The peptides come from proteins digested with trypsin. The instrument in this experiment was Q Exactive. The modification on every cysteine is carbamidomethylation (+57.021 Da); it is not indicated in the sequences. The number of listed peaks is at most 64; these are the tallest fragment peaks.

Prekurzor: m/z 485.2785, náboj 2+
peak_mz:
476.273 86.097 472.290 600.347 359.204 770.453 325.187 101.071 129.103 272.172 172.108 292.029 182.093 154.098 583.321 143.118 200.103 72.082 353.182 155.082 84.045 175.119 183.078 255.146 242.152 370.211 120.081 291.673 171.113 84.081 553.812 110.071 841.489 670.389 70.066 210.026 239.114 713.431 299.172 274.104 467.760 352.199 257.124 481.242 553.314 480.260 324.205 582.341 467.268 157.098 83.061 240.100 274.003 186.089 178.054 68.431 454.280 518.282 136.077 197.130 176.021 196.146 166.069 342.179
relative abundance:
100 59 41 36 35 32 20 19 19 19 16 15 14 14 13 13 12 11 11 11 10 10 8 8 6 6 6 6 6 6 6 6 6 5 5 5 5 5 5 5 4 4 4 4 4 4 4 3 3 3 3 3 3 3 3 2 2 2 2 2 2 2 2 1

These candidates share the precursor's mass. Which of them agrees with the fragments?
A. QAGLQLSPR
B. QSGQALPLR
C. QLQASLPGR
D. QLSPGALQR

Answer: A
The number of matched b and y ions is 11 for A, 2 for B, 5 for C and 3 for D.

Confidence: 99%
Ions assigned:
175.119  y1
272.172  y2
359.204  y3
472.290  y4
600.347  y5
713.431  y6
770.453  y7
841.489  y8
200.103  b2
257.124  b3
370.211  b4
255.146  y2-NH3
342.179  y3-NH3
454.280  y4-H2O
582.341  y5-H2O
583.321  y5-NH3
291.673  y5-H2O^2
182.093  b2-H2O
183.078  b2-NH3
239.114  b3-H2O
240.100  b3-NH3
352.199  b4-H2O
353.182  b4-NH3
480.260  b5-H2O
481.242  b5-NH3
101.071  a1
172.108  a2
476.273  prec-H2O^2
143.118  int(GL-CO)
171.113  int(GL)
242.152  int(LQ)
299.172  int(GLQ)
70.066  P immonium
84.045  Q-NH3 immonium
86.097  L/I immonium